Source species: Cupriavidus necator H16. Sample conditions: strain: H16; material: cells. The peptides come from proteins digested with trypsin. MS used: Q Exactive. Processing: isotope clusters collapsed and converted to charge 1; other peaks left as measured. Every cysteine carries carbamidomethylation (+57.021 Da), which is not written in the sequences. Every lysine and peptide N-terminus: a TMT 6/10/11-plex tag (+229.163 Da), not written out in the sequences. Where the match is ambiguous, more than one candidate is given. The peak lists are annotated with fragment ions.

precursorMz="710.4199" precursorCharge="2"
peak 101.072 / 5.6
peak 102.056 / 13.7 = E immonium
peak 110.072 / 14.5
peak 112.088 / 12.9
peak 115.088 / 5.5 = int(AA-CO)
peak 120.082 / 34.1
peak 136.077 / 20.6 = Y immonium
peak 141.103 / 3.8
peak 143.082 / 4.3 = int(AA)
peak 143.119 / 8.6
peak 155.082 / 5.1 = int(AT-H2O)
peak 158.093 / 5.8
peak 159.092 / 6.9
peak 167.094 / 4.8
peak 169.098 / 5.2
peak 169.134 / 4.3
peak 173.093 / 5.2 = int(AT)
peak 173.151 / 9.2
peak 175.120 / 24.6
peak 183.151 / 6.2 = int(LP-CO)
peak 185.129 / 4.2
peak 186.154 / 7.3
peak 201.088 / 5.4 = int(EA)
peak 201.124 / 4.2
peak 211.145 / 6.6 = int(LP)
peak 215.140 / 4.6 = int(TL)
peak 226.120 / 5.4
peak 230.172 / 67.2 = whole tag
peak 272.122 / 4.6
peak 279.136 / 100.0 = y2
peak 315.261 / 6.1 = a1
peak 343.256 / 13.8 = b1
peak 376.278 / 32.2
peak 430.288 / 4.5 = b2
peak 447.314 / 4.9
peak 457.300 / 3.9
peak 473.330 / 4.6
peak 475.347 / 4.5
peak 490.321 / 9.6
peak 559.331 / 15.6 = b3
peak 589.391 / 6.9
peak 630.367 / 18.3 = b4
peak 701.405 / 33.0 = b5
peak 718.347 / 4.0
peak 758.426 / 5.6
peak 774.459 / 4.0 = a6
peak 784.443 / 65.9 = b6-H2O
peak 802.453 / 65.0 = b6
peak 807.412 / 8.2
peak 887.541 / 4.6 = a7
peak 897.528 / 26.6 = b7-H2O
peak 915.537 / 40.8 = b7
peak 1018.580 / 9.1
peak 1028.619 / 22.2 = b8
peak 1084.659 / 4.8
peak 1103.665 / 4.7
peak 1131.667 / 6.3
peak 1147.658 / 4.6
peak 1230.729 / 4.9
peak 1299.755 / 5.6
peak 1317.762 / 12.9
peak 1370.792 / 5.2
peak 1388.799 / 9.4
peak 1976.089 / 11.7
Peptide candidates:
- ISEAATLILPY	high
Molecular formula: C64[13C]4H111N12[15N]O19
Mass error: +2.0 ppm
Bonds covered: 9 of 10
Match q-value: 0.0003
Protein's organism: Cupriavidus necator
Termini: one end was not made by the enzyme
Stretches of unproven order: P10-Y11